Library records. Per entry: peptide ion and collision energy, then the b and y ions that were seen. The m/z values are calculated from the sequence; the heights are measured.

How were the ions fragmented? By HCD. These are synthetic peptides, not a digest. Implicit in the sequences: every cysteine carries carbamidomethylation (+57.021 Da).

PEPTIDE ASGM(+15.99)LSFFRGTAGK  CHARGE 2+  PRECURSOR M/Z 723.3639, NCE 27
147.11 29 y1
159.08 4 b2
204.13 27 y2
275.17 9 y3
363.13 33 b4
433.24 7 y5
476.22 5 b5
485.76 5 y9²⁺
589.34 9 y6
615.82 21 y11²⁺
644.33 65 y12²⁺
650.31 7 b13²⁺
687.85 43 y13²⁺
736.41 28 y7
883.48 37 y8
970.51 100 y9
1083.59 38 y10
1171.56 7 b11
1242.59 25 b12
1299.61 20 b13

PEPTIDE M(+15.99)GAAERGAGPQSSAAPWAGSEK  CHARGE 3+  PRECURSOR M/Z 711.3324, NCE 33
147.11 6 y1
205.06 27 b2
276.10 21 b3
276.16 2 y2
347.14 4 b4
363.19 6 y3
387.69 25 y7²⁺
409.18 8 b9²⁺
420.21 20 y4
423.21 3 y8²⁺
457.71 7 b10²⁺
491.25 30 y5
521.74 21 b11²⁺
565.26 11 b12²⁺
608.77 3 b13²⁺
632.28 2 b6
658.32 4 y13²⁺
677.33 14 y6
689.30 2 b7
760.34 17 b8
774.38 100 y7
817.36 33 b9
828.91 3 y17²⁺
845.42 35 y8
893.43 8 y18²⁺
914.41 2 b10
916.45 22 y9
928.95 19 y19²⁺
964.47 6 y20²⁺
992.98 9 y21²⁺
1003.48 15 y10
1042.47 5 b11
1090.52 23 y11
1218.57 3 y12
1358.61 2 b15

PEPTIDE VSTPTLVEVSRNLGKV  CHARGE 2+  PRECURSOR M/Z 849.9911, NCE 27
187.11 2 b2
246.18 7 y2
288.16 1 b3
303.20 12 y3
416.29 2 y4
486.26 2 b5
530.33 3 y5
599.34 5 b6
607.37 3 y11²⁺
657.89 1 y12²⁺
686.43 4 y6
698.41 8 b7
698.89 3 b13²⁺
706.42 100 y13²⁺
756.94 32 y14²⁺
773.46 13 y7
791.45 13 b15²⁺
800.46 22 y15²⁺
827.45 3 b8
872.53 13 y8
1001.57 29 y9
1100.64 26 y10
1169.65 2 b11
1213.73 6 y11
1283.70 2 b12
1314.77 3 y12
1396.78 6 b13
1411.83 13 y13
1453.80 4 b14
1512.87 1 y14

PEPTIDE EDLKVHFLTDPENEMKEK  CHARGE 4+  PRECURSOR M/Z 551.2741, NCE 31
147.11 18 y1
245.08 13 b2
268.15 7 y4²⁺
276.16 13 y2
332.67 2 y5²⁺
358.16 2 b3
361.70 3 b6²⁺
389.69 18 y6²⁺
404.25 15 y3
435.23 5 b7²⁺
445.21 3 y11³⁺
454.21 2 y7²⁺
486.26 3 b4
491.77 5 b8²⁺
494.24 16 y12³⁺
502.74 100 y8²⁺
535.29 35 y4
539.92 3 y13³⁺
560.25 8 y9²⁺
572.95 2 y14³⁺
585.32 4 b5
599.81 69 b10²⁺
610.78 19 y10²⁺
615.65 8 y15³⁺
648.34 9 b11²⁺
653.34 6 y16³⁺
664.33 21 y5
667.32 15 y11²⁺
685.99 3 b17³⁺
691.68 5 y17³⁺
712.86 9 b12²⁺
722.38 11 b6
740.85 7 y12²⁺
769.88 4 b13²⁺
778.38 37 y6
809.38 2 y13²⁺
834.40 2 b14²⁺
869.45 3 b7
907.42 7 y7
1004.47 11 y8
1119.50 3 y9
1198.61 3 b10
1220.55 2 y10

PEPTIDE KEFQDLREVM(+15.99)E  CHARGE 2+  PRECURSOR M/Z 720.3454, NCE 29
148.06 10 y1
258.14 25 b2
295.10 52 y2
394.16 7 y3
405.21 21 b3
518.24 5 y8²⁺
523.77 17 b8²⁺
533.27 5 b4
573.30 48 b9²⁺
646.82 63 b10²⁺
648.30 42 b5
679.31 31 y5
761.38 8 b6
792.39 68 y6
907.42 47 y7
917.48 9 b7
1035.48 43 y8
1046.53 9 b8
1145.59 24 b9
1182.55 100 y9
1311.59 53 y10